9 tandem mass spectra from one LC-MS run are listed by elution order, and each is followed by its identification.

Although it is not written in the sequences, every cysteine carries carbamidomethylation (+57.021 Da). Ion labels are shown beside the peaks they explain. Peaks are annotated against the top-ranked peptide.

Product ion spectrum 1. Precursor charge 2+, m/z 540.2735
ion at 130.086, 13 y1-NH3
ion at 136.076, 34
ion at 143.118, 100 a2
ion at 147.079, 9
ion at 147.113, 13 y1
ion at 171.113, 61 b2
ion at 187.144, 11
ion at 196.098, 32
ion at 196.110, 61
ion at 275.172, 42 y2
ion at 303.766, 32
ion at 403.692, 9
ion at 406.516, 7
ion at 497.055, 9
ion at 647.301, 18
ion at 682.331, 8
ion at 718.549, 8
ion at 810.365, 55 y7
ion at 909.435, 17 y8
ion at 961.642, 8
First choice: AVVFSEDGQK [90%]

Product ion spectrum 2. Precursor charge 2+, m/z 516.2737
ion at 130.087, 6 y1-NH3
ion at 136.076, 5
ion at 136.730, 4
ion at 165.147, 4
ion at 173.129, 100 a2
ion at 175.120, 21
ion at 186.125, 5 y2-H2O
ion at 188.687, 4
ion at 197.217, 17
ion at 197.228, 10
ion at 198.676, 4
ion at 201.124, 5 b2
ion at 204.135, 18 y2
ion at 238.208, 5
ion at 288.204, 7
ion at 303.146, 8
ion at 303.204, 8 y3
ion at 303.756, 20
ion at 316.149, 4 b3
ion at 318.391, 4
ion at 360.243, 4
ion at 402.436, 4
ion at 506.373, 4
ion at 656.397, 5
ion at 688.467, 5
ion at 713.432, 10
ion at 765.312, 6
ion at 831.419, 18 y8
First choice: SLDEANVVGK [90%]

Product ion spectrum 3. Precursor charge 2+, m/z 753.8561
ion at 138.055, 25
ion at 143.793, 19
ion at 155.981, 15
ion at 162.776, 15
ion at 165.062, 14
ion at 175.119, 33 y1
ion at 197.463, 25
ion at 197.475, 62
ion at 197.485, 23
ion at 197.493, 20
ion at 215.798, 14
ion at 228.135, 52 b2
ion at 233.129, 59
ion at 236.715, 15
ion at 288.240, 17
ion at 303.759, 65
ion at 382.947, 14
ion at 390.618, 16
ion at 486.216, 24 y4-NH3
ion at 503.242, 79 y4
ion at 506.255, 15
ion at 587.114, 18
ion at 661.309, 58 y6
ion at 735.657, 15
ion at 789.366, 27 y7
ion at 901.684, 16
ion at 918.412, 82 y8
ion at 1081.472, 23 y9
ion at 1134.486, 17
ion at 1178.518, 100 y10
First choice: INTPYEQGTPCAR [99%]

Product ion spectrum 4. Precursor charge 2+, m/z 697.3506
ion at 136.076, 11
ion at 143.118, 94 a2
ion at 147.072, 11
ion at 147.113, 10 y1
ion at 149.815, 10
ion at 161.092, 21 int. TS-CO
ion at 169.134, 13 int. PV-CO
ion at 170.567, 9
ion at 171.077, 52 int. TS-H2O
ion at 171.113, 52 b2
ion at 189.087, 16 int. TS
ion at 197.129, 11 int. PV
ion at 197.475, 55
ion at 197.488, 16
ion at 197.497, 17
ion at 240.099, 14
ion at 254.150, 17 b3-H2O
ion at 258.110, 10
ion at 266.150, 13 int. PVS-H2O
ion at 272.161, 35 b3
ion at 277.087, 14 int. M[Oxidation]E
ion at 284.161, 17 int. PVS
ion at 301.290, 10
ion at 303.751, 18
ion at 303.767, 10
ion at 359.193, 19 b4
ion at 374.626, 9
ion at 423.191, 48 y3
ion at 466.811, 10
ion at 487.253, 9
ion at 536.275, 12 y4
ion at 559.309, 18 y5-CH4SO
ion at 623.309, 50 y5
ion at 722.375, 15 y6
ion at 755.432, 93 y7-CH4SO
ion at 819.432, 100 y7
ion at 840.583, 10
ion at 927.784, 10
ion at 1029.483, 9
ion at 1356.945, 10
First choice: GLTSSEPVSIM[Oxidation]EK [99%]

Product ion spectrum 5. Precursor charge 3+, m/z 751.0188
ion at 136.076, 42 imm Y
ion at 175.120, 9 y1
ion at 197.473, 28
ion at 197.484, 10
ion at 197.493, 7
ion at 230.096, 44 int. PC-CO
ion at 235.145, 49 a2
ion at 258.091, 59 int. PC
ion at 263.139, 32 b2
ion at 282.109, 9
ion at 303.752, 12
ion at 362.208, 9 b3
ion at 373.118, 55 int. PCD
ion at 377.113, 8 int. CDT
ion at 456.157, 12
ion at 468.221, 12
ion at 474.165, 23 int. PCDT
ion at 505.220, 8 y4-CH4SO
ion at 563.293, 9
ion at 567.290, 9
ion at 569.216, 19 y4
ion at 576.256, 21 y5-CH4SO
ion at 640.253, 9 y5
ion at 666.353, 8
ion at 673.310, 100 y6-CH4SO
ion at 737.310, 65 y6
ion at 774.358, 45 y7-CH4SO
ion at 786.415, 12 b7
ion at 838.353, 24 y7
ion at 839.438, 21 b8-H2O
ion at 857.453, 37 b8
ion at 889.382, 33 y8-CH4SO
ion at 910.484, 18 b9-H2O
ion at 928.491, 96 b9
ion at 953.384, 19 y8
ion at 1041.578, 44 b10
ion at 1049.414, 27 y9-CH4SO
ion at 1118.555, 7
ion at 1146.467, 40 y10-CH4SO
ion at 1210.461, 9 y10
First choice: YVVVSHTAAIPCDTPASCM[Oxidation]R [99%]

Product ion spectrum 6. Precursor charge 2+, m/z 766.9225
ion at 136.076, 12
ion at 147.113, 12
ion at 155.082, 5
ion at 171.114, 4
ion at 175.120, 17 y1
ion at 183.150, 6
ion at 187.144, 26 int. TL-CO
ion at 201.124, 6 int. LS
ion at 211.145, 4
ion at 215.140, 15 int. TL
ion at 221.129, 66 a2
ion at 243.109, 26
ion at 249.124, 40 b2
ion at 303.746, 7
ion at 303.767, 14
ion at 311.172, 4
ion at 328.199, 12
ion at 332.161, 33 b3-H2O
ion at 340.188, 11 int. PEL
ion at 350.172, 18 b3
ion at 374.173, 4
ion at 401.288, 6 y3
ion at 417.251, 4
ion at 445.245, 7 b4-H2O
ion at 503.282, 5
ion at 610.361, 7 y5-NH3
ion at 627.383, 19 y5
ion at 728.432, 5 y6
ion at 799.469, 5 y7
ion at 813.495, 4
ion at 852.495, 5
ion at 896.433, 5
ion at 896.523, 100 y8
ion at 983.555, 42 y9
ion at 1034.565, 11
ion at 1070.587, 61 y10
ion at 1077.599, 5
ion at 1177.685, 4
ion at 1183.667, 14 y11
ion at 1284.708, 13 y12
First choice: TFTLSSPATPELIR [99%]

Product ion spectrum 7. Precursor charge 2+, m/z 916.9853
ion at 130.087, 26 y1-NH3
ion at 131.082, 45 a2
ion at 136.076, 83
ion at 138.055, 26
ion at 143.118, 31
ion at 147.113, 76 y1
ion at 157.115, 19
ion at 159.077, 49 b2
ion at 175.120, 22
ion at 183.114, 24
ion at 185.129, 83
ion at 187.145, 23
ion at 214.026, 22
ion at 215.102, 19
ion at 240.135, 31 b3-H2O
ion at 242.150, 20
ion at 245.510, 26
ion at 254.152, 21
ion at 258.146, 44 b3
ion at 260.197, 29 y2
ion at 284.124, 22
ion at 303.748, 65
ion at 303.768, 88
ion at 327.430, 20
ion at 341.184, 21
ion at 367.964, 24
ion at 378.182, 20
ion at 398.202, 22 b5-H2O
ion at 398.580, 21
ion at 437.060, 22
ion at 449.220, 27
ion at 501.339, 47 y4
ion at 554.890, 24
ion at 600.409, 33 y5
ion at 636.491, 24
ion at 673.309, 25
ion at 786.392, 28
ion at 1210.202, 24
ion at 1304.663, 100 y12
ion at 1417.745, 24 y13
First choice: SAVGTLSDDSSNVVQLIK [90%]

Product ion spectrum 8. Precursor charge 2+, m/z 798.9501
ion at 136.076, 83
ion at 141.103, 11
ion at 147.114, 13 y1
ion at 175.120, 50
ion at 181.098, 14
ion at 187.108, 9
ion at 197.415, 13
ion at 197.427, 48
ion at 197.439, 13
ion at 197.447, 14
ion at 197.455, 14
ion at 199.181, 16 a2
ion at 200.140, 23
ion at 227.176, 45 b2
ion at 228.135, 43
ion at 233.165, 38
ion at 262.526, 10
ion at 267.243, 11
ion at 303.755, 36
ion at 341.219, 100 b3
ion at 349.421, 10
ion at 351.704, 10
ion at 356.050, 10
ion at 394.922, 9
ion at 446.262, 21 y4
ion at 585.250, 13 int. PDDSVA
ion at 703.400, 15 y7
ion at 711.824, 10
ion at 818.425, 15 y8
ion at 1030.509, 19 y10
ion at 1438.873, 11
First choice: ILNLLPDDSVAPTTK [99%]

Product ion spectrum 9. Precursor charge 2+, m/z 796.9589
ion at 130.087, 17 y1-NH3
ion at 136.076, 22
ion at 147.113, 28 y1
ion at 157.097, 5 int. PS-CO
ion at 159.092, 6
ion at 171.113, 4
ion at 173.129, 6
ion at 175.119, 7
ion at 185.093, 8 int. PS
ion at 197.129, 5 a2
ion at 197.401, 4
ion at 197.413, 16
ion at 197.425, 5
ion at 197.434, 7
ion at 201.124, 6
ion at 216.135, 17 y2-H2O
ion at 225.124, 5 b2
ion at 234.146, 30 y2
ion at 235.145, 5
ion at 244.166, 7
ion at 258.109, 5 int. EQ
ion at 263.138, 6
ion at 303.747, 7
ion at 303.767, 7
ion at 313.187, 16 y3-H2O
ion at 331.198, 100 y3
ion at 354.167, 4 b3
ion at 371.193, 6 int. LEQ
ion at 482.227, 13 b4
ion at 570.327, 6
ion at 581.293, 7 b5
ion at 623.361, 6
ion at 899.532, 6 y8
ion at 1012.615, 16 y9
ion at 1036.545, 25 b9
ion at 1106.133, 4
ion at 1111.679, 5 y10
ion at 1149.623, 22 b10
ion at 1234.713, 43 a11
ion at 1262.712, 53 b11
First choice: [Gln->pyro-Glu]-QLEQVIARDLLPSK [99%]

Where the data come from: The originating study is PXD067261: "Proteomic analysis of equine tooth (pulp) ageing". Derived from Equus caballus. Label-free proteomics of horse cheek tooth dental pulp to characterise protein changes with ageing and dental disease. Teeth came from mature adult, old healthy and diseased (apical infection) horses, with old healthy teeth as age-matched controls for disease. Conditions of this sample: material: dental pulp of cheek tooth; extract: guanidine hydrochloride extract. Digestion protease: trypsin. Acquired on Q Exactive HF.